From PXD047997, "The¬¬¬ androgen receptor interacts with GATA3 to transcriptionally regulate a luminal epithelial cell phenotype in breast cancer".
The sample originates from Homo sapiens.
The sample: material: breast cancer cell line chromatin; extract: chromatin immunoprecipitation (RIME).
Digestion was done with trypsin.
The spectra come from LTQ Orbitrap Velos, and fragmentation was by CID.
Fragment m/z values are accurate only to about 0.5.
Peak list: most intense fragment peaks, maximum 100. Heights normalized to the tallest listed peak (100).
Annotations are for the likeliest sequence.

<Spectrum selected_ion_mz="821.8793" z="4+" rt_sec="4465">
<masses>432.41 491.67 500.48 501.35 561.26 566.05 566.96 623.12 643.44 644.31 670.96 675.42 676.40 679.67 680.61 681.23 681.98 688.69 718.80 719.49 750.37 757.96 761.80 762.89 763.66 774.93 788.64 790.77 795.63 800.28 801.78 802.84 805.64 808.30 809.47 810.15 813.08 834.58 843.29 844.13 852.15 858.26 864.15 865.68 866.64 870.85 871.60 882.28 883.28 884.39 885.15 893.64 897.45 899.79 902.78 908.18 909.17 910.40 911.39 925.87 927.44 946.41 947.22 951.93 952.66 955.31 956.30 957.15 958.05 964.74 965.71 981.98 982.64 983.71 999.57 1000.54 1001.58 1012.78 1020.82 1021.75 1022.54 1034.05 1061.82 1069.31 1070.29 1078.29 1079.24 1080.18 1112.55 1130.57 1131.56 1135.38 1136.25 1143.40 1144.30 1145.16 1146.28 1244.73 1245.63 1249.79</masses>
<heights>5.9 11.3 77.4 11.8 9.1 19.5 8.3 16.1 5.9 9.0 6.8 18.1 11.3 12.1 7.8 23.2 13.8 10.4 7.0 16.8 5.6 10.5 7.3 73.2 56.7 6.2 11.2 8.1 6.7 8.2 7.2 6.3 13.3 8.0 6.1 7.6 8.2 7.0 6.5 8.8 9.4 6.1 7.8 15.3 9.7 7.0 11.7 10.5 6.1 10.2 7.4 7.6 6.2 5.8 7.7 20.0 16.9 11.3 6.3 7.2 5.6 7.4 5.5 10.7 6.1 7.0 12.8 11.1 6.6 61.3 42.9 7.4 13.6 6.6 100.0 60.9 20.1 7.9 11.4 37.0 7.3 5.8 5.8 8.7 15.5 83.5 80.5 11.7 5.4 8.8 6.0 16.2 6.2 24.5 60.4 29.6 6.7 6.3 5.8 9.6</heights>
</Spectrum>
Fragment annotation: 500.48 is y8^2+, 561.26 is y4, 566.05 is y9^2+, 675.42 is y5, 761.80 is b13^2+, 800.28 is y13^2+, 882.28 is y14^2+, 884.39 is y7-H2O, 908.18 is b15^2+, 964.74 is b16^2+, 999.57 is y8, 1000.54 is y8 isotope, 1020.82 is b17^2+, 1078.29 is b18^2+, 1130.57 is y9, 1131.56 is y9 isotope, 1143.40 is b19^2+
Peptide: ADNNFNKEQQN(deam)AFYEILNMPNLNEEQR - outside chance, 30%; or ADNNFNKEQQ(deam)NAFYEILNMPNLNEEQR - outside chance, 15%; or ADN(deam)NFNKEQQNAFYEILNMPNLNEEQR - outside chance, 15%; or ADNN(deam)FNKEQQNAFYEILNMPNLNEEQR - outside chance, 15%
Localization is not certain.